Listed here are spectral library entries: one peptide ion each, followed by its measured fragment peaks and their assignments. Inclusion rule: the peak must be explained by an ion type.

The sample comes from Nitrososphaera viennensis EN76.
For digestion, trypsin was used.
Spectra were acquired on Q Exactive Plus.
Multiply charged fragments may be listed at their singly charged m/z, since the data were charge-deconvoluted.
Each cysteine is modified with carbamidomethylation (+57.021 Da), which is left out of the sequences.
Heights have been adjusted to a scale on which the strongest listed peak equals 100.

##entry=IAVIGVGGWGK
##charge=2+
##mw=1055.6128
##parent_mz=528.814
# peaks
84.081 <3> <imm(K-NH3)>
86.097 <100> <imm(L/I)>
129.102 <22> <y1-H2O+>
143.118 <7> <int AV-CO>
147.112 <2> <y1+>
157.097 <1> <int GV>
157.134 <36> <a2+>
159.092 <2> <imm(W)>
171.113 <4> <int AV>
185.129 <95> <b2+>
185.164 <20> <int VI-CO>
204.134 <12> <y2+>
213.160 <6> <int VI>
270.181 <8> <int VIG>
284.197 <38> <b3+>
301.130 <2> <int GGW>
341.218 <3> <int AVIG>
358.150 <4> <int GGWG>
390.215 <6> <y3+>
429.223 <5> <y4-H2O+>
447.235 <3> <y4+>
504.257 <22> <y5+>
603.325 <9> <y6+>
660.346 <73> <y7+>
773.430 <40> <y8+>
872.503 <16> <y9+>
943.534 <9> <y10+>
Probability: 99%

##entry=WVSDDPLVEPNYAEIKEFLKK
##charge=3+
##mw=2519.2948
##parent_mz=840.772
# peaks
183.149 <10> <int PL-CO>
211.144 <13> <int PL>
212.102 <5> <int PN>
229.117 <2> <int VE>
258.160 <100> <a2+>
275.208 <6> <y2+>
286.156 <25> <b2+>
310.212 <11> <int PLV>
318.094 <5> <int SDD>
326.171 <4> <int DPL>
373.186 <4> <b3+>
375.166 <2> <int PNY>
415.146 <7> <int SDDP>
439.255 <17> <int PLVE>
535.364 <1> <y4+>
575.246 <2> <a5+>
603.242 <3> <b5+>
664.401 <2> <y5+>
792.494 <2> <y6+>
795.928 <4> <y13-H2O++>
813.390 <1> <b7+>
905.586 <6> <y7+>
1034.629 <4> <y8+>
1105.657 <9> <y9+>
1268.717 <3> <y10+>
1479.823 <88> <y12+>
1590.855 <8> <y13-H2O+>
1608.858 <18> <y13+>
1707.931 <11> <y14+>
1918.078 <31> <y16+>
2235.157 <11> <y19+>
Probability: 99%